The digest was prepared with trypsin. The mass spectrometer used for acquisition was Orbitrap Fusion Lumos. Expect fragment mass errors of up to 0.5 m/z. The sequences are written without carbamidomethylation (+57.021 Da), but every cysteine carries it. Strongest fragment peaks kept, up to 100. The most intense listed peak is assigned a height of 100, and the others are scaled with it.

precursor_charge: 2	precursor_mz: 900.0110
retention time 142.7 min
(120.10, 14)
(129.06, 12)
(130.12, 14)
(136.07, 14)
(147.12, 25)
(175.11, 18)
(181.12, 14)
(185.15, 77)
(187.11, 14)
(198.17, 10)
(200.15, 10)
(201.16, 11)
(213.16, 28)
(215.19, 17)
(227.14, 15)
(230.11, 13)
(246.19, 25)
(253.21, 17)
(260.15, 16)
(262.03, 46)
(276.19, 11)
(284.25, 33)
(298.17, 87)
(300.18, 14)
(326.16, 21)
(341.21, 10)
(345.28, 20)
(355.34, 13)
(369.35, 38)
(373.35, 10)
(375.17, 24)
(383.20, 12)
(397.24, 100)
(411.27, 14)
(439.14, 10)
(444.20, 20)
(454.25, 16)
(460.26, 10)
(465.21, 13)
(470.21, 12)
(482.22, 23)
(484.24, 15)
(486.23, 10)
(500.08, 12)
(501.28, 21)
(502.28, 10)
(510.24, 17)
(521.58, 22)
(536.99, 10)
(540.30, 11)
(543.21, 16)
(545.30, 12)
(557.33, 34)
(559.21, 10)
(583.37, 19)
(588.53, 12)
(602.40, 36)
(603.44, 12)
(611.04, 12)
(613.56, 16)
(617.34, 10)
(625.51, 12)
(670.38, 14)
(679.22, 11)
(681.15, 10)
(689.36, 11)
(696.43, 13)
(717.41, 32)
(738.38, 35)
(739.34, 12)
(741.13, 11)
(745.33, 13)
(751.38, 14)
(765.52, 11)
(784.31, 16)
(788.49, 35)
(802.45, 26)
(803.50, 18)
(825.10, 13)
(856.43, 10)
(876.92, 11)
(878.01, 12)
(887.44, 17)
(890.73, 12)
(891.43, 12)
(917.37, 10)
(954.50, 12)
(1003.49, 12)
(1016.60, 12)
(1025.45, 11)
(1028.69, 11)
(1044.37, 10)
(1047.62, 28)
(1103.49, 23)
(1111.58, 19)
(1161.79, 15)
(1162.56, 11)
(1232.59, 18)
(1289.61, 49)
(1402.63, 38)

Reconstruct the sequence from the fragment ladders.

Converting the precursor at m/z 900.0110 (2+) to neutral mass gives 1798.007 Da.

In the y series, reading runs from the C-terminus and begins at water plus a proton (19.018):
y1 147.12: +128.10 = K/Q
y2 246.19: +99.07 = V
y3 345.28: +99.09 = V
y5 545.30: +200.02 = a gap that may be A + E, or L/I + S, or T + V (this step gives no order)
y6 602.40: +57.10 = G
y7 717.41: +115.01 = D
y8 788.49: +71.08 = A
y9 887.44: +98.95 = V
y10 1016.60: +129.16 = E
y11 1103.49: +86.89 = S
y12 1232.59: +129.10 = E
y13 1289.61: +57.02 = G
y14 1402.63: +113.02 = L/I
Final y -> MH+: 396.38 = an unresolved gap

For the b series, read from the N-terminus and start from a proton (1.007):
b2 185.15: +184.14 = a gap that may be A + L/I, or P + S (this step gives no order)
b3 298.17: +113.02 = L/I
b4 397.24: +99.07 = V
b5 510.24: +113.00 = L/I
b 696.43: +186.19 = a gap that may be W, or A + D, or E + G, or S + V (this step gives no order)

Partial sequence: <gap 184.14>LVLGESEVADG<gap 200.02>VV(K/Q). L stands for leucine or isoleucine, which have the same mass.

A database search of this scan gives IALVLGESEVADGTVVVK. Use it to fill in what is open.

The gap of 184.14 is IA, calculated 184.121.
The gap of 200.02 is TV, calculated 200.116.
The peptide's calculated mass is 1798.009 Da.

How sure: 99%
Explained peaks:
b4 397.24
b3 298.17
b2 185.15
y13 1289.61
y14 1402.63
a4 369.35
y6 602.40
y8 788.49
y7 717.41
y1 147.12
y2 246.19
y11 1103.49
y3 345.28
y4 or y9^2+ 444.20
y12 1232.59
y9 887.44
b5 510.24
y1-NH3 130.12
y15^2+ 751.38
b7 696.43
y6 isotope 603.44
y5 545.30
y1-H2O 129.06
y10 1016.60
b8-H2O 765.52